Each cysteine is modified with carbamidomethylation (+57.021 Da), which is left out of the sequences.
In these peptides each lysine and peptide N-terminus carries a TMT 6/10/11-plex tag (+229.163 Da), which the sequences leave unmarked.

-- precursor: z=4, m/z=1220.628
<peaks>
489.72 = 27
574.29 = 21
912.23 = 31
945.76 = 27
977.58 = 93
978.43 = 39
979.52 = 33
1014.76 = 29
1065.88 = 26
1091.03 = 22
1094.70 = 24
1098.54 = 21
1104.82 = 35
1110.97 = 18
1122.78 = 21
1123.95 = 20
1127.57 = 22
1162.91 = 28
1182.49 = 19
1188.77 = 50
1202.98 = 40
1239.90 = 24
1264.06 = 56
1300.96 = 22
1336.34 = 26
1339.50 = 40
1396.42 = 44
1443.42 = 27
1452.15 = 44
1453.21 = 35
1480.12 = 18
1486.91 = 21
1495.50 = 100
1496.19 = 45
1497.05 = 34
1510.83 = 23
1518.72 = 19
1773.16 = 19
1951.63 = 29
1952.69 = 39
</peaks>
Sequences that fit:
1. FESVPWDYVREQTIEVVGIPTEVTLRQLTEHFGTMGTVER picked at isotope +1 (20%)
2. FESVPWDYVREQTIEVVGIPTEVTLRQ[Deamidated]LTEHFGTMGTVER (15%)
3. FESVPWDYVREQ[Deamidated]TIEVVGIPTEVTLRQLTEHFGTMGTVER (10%)
4. anything else (55%)
Marked peaks (best match):
<peaks>
489.72 = 27 [?]
574.29 = 21 [?]
912.23 = 31 [?]
945.76 = 27 [?]
977.58 = 93 [?]
978.43 = 39 [?]
979.52 = 33 [?]
1014.76 = 29 [?]
1065.88 = 26 [?]
1091.03 = 22 [?]
1094.70 = 24 [?]
1098.54 = 21 [?]
1104.82 = 35 [b16²⁺]
1110.97 = 18 [?]
1122.78 = 21 [?]
1123.95 = 20 [?]
1127.57 = 22 [?]
1162.91 = 28 [?]
1182.49 = 19 [b18²⁺]
1188.77 = 50 [?]
1202.98 = 40 [?]
1239.90 = 24 [?]
1264.06 = 56 [y33³⁺]
1300.96 = 22 [?]
1336.34 = 26 [y24²⁺]
1339.50 = 40 [?]
1396.42 = 44 [y36³⁺ or b34³⁺]
1443.42 = 27 [b23-H2O²⁺]
1452.15 = 44 [b23²⁺]
1453.21 = 35 [?]
1480.12 = 18 [?]
1486.91 = 21 [?]
1495.50 = 100 [?]
1496.19 = 45 [?]
1497.05 = 34 [?]
1510.83 = 23 [?]
1518.72 = 19 [?]
1773.16 = 19 [?]
1951.63 = 29 [?]
1952.69 = 39 [y34²⁺]
</peaks>

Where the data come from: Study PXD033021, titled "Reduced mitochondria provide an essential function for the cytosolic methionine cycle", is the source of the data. The sample was taken from Paratrimastix pyriformis. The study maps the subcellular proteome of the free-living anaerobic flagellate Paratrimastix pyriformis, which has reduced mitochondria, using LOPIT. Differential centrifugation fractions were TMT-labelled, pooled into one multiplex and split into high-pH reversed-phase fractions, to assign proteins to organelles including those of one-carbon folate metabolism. Recorded for this sample: material: cells; tmt channels: differential centrifugation subcellular fractions (LOPIT). The proteins were cleaved with trypsin. Instrument = Orbitrap Fusion; fragmentation = CID. The fragment scans are low resolution (about ±0.5 m/z).